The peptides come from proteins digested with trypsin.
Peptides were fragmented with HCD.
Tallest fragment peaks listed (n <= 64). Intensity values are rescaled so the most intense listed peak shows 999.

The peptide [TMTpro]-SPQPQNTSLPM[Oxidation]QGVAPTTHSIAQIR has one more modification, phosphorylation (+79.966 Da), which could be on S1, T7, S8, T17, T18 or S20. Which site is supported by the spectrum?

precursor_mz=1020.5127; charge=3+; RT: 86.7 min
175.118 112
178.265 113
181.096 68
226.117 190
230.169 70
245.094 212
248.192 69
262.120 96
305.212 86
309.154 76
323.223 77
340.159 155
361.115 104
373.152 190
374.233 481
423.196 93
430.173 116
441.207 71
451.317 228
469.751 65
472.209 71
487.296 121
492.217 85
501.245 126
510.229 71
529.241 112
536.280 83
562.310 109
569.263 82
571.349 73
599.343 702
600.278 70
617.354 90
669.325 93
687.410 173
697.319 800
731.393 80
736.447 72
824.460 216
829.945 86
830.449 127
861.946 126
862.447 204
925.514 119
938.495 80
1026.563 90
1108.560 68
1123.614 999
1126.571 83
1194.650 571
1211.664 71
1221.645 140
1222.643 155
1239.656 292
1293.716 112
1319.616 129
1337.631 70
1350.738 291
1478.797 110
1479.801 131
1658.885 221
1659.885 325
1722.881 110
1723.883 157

The evidence from b1 at 472.209, b2 at 569.263 and b3 at 697.319 fits S1 and not T7. b1 at 472.209, b2 at 569.263 and b3 at 697.319 will fit S1 but will not fit S8. With the modification on S1 there is a fit to b3 at 697.319, y10 at 1123.614 and y11 at 1194.650; with it on T17 there is not. The modification resides on S1; written in full, [TMTpro]-S[Phospho]PQPQNTSLPM[Oxidation]QGVAPTTHSIAQIR.

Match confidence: 0.99
Peak labels: 175.118 [y1 +R], 487.296 [y4 +AQI], 687.410 [y6 +SI], 824.460 [y7 +H], 925.514 [y8 +T], 1026.563 [y9 +T], 1123.614 [y10 +P], 562.310 [y10++], 1194.650 [y11 +A], 1293.716 [y12 +V], 1350.738 [y13 +G], 1478.797 [y14 +Q], 1722.881 [y16 +PM[Oxidation]], 861.946 [y16++], 472.209 [b1 +[TMTpro]-S[Phospho]], 569.263 [b2 +P], 697.319 [b3 +Q], 1337.631 [b9], 731.393 [y14-NH3++], 1658.885 [y16-CH4SO], 829.945 [y16-CH4SO++], 599.343 [b3-H3PO4], 938.495 [b6-H3PO4], 1126.571 [b8-H3PO4], 1239.656 [b9-H3PO4], 1319.616 [b9-H2O], 669.325 [a3], 226.117 [int PQ], 245.094 [int PM[Oxidation]], 340.159 [int PQN], 373.152 [int PM[Oxidation]Q], 430.173 [int PM[Oxidation]QG], 441.207 [int PQNT], 529.241 [int PM[Oxidation]QGV], 600.278 [int PM[Oxidation]QGVA], 305.212 [tag ion], 830.449 [y16-CH4SO++ iso1], 862.447 [y16++ iso1], 1479.801 [y14 iso1], 1659.885 [y16-CH4SO iso1], 1723.883 [y16 iso1]